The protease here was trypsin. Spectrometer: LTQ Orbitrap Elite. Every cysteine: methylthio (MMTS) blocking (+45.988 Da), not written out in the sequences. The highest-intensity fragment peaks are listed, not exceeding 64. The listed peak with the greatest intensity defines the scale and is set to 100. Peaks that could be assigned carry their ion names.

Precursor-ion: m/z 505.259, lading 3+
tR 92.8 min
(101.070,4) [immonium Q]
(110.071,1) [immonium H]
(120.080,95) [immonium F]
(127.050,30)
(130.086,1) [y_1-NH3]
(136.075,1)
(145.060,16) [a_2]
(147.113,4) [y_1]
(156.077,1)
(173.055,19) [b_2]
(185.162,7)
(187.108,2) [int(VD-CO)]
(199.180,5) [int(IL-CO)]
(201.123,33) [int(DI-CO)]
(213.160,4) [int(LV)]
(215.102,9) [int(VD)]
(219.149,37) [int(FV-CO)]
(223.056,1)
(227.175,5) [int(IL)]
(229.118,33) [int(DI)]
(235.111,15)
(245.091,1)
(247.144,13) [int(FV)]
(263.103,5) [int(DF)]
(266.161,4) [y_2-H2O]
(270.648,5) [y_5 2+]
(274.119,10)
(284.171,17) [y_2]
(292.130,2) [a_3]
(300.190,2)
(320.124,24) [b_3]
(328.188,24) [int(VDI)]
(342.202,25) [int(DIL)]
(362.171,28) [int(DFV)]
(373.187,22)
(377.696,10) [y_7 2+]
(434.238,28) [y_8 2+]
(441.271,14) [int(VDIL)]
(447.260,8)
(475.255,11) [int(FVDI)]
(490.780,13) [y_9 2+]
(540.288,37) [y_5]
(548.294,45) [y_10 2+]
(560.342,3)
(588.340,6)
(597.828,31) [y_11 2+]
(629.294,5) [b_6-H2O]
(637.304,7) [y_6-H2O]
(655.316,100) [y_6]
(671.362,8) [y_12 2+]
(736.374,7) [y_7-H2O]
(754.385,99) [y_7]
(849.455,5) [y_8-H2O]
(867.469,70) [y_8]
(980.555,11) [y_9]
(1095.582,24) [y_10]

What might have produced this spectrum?
1) GDFVDILVDGAQHK (confidence 99%)

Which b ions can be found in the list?
b2 and b3.

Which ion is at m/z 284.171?
Identity of m/z 284.171: y_2 - the last 2 residues (HK), charge 1+.